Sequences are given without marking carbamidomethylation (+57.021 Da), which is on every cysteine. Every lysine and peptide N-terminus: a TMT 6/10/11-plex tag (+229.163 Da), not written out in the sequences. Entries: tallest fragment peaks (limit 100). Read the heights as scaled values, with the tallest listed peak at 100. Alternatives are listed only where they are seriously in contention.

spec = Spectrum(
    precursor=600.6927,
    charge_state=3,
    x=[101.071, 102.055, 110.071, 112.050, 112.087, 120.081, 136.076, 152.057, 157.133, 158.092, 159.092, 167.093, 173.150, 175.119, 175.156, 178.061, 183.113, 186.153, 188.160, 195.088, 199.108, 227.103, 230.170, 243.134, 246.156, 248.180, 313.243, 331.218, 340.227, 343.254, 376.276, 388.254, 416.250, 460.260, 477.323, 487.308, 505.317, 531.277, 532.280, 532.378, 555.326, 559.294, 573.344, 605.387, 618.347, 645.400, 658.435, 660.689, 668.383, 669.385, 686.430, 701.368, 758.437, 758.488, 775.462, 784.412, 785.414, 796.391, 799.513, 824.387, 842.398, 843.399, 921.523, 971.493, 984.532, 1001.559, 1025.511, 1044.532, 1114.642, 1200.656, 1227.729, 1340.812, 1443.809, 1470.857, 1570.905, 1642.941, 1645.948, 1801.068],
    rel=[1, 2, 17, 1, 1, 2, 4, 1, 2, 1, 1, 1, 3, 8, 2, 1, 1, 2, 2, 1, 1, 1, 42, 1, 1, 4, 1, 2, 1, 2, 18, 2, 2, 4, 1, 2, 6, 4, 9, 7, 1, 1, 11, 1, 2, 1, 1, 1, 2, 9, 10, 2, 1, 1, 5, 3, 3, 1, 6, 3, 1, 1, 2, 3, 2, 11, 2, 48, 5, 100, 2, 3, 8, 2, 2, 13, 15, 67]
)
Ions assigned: 376.276 -> y1; 532.378 -> y2; 775.462 -> y4; 1001.559 -> y6; 1114.642 -> y7; 1227.729 -> y8; 1340.812 -> y9; 331.218 -> b1; 460.260 -> b2; 573.344 -> b3; 686.430 -> b4; 799.513 -> b5; 758.437 -> y4-NH3; 984.532 -> y6-NH3; 658.435 -> a4; 101.071 -> imm. Q; 102.055 -> imm. E; 112.087 -> imm. R-NH3; 230.170 -> whole tag
Plausible peptides:
1) TELILPEQDRK - 0.99
Formula: C74[13C]8H140N18[15N]2O24 | Calculated mass: 1799.0558 Da | Backbone bonds with an ion: 8 of 10 | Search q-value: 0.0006 | Protein match: Protein AHNAK2 (AHNAK2, Q8IVF2) | Organism: Homo sapiens | Neutral mass: 1799.056 Da

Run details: The sample is from Homo sapiens. Sample details: material: esophageal biopsy; multiplexed: Barrett's esophagus, paired adjacent normal and non-Barrett's control biopsies. Digest: trypsin. Instrument = Q Exactive HF-X. Note that fragments of known charge are reported as if singly charged.